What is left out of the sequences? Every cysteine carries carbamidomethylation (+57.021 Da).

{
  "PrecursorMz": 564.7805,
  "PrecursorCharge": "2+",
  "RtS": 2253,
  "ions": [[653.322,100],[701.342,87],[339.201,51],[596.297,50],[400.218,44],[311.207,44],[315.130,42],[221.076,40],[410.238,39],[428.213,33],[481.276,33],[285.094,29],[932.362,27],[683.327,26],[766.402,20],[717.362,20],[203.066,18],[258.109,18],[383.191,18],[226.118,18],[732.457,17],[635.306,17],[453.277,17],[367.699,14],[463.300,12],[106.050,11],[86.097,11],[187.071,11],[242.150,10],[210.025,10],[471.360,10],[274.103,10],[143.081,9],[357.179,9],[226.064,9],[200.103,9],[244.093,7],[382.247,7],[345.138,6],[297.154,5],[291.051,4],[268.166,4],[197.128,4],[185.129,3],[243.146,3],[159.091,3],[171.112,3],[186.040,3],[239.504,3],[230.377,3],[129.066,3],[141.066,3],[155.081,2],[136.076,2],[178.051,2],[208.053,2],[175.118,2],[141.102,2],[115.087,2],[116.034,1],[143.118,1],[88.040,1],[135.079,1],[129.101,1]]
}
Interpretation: AGADLPAGIAADS
Reliability: confident, 99%
Chemical formula: C47H77N13O19 | Matched intensity: 71% | Cleavages seen: 9 of 12 | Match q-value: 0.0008 | Protein match: Thioredoxin-like fold domain-containing protein (CMN_00570, A0AAI8ZGI9) | Residues: 254-266 | Taxon: Clavibacter nebraskensis
Ions assigned:
653.32	b8
701.34	y8
339.20	internal LPAG
596.30	b7
400.22	a5
315.13	b4
221.08	y2
410.24	internal PAGIA
428.21	b5
481.28	internal PAGIAA
683.33	y8-H2O
766.40	b9
203.07	y2-H2O
258.11	internal AAD
226.12	internal PAG
635.31	b8-H2O
106.05	y1
86.10	L/I immonium
187.07	internal AD
242.15	internal AGI
274.10	y3-H2O
143.08	internal AA
200.10	b3
244.09	internal GAD
345.14	y4-H2O
185.13	internal IA
171.11	internal GI
129.07	b2
115.09	internal AA-CO
143.12	internal GI-CO
88.04	y1-H2O

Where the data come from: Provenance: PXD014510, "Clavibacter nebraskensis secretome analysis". The sample material stems from Clavibacter nebraskensis NCPPB 2581. Experimental condition: material: bacterial secretome; strain: DOAB232 (weakly aggressive); medium: tomato xylem sap (non-host). Protease used: trypsin. Spectra were acquired on Q Exactive.